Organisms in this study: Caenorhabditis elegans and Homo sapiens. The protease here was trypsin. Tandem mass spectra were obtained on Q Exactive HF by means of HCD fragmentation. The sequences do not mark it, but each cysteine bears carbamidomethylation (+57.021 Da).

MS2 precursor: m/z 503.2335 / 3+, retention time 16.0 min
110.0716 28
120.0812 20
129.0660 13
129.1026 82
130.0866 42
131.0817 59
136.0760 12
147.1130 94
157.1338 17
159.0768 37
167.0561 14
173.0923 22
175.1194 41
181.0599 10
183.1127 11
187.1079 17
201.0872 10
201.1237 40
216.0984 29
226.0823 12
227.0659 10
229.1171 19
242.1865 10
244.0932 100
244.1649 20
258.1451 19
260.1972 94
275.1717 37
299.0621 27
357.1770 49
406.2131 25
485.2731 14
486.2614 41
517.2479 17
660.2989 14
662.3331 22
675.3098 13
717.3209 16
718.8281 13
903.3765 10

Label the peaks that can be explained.
* 147.1130 = y1 +K
* 275.1717 = y3 +GA
* 406.2131 = y4 +M
* 662.3331 = y7 +GAQ
* 675.3098 = y13++
* 718.8281 = y14++ +S
* 159.0768 = b2 +AS
* 660.2989 = b6
* 717.3209 = b7 +G
* 903.3765 = b9 +EG
* 129.1026 = y1-H2O
* 130.0866 = y1-NH3
* 201.1237 = y2-NH3
* 258.1451 = y3-NH3
* 517.2479 = y5-NH3
* 131.0817 = a2
* 226.0823 = internal-GEG-H2O
* 244.0932 = internal-GEG

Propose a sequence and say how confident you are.
ASTREDGEGAQMGAK - almost certain

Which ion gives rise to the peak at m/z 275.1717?
Ion y3 is the peak at m/z 275.1717: the last 3 residues (GAK), charge 1+.

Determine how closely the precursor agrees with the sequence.
The error is +3.6 ppm relative to the theoretical m/z of 503.2317.

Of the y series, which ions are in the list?
y1, y3, y4, y7, y13 and y14.